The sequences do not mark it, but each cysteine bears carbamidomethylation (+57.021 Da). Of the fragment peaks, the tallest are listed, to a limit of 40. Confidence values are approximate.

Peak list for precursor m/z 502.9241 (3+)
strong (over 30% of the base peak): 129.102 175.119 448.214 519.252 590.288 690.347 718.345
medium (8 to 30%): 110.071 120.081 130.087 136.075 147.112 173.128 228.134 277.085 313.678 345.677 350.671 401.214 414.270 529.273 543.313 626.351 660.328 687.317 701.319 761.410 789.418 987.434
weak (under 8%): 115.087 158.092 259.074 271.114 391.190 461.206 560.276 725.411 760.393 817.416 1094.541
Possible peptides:
1. KTALEM(+15.99)VQAAGTDR	firm, 99%
Theoretical neutral mass: 1505.7508 Da | Mass error: -0.2 ppm | Protein: DNA-directed RNA polymerases I and III subunit RPAC2 (POLR1D, P0DPB6) | Taxon: Homo sapiens | Precursor neutral mass: 1505.750 Da | Order taken from the database: K1-L4, T12-D13
Assignments: y6 590.288, y5 519.252, y4 448.214, y1 175.119, b6 690.347, y7 718.345, b6++ 345.677, b5 543.313, y7-NH3 701.319, b7 789.418, b6-CH4SO 626.351, b4 414.270, y7-H2O++ 350.671, internal EM(+15.99) 277.085, internal VQ 228.134, y8 817.416, internal ALEM(+15.99) 461.206, internal EM(+15.99)-H2O 259.074, y1-NH3 158.092, y3 391.190

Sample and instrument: The sample was prepared from Homo sapiens. Conditions of this sample: method: label-free. Digestion enzyme: trypsin. The fragmentation method was HCD.